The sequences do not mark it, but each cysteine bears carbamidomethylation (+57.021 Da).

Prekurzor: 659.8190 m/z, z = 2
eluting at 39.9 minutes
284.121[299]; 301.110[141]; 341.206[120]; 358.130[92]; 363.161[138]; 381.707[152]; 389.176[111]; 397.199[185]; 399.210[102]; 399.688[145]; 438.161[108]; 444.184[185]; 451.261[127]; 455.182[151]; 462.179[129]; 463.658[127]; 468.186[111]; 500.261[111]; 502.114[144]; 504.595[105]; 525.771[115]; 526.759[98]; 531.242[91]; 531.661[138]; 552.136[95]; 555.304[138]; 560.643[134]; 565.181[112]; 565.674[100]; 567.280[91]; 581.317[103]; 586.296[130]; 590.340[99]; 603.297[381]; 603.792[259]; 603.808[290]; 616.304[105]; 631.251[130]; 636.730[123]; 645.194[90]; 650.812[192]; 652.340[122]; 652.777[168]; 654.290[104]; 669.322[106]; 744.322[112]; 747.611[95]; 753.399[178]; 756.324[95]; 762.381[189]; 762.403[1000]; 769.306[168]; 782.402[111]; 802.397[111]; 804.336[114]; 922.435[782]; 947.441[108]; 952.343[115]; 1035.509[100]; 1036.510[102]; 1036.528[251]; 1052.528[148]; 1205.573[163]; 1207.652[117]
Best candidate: PGELCPDVLYR
Estimated probability: 99%
Molecular formula: C58H91N15O18S; Theoretical neutral mass: 1317.6387 Da; Error: -11.6 ppm; Matched intensity: 31%; Backbone bonds with an ion: 6 of 10; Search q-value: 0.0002; Neutral mass: 1317.623 Da
Labelled peaks: 284.12 b(3); 381.71 y(6)²⁺; 397.20 b(4); 451.26 y(3); 650.81 precursor-H2O²⁺; 654.29 b(6); 762.40 y(6); 769.31 b(7); 922.44 y(7); 1035.51 y(8); 1036.51 y(8) M+1

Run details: Recorded for this sample: organism: Macaca fascicularis; material: sperm. The digesting enzyme was trypsin. Data were collected on timsTOF Pro.